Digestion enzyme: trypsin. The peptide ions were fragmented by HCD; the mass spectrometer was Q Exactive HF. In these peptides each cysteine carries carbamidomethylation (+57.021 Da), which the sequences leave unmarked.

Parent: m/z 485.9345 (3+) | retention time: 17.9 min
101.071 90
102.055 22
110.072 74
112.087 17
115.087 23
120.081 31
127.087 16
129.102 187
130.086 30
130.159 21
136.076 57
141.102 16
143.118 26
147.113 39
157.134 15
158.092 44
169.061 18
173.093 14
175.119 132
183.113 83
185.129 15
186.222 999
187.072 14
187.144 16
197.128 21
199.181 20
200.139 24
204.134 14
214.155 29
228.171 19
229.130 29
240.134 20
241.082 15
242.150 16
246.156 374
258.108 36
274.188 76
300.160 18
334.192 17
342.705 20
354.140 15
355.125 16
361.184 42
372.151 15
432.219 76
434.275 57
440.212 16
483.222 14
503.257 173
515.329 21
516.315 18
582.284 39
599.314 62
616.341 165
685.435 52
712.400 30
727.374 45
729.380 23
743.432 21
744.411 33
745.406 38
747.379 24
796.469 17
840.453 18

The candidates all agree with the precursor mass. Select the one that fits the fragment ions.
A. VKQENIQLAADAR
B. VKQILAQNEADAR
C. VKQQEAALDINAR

Candidate A. b and y ions that find a matching peak: 11 for A, 5 for B and 3 for C.

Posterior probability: 99%
Ion assignments: 246.156: y2+; 503.257: y5+; 616.341: y6+; 175.119: y1+; 101.071: imm(Q); 432.219: y4+; 599.314: b5+; 727.374: y7-NH3+; 158.092: y1-NH3+; 361.184: y3+; 582.284: b5-NH3+; 258.108: int. AAD; 712.400: b6+; 229.130: y2-NH3+; 102.055: imm(E); 228.171: b2+; 840.453: b7+; 300.160: b5++; 112.087: imm(R-NH3); 372.151: int. QEN; 354.140: int. QEN-H2O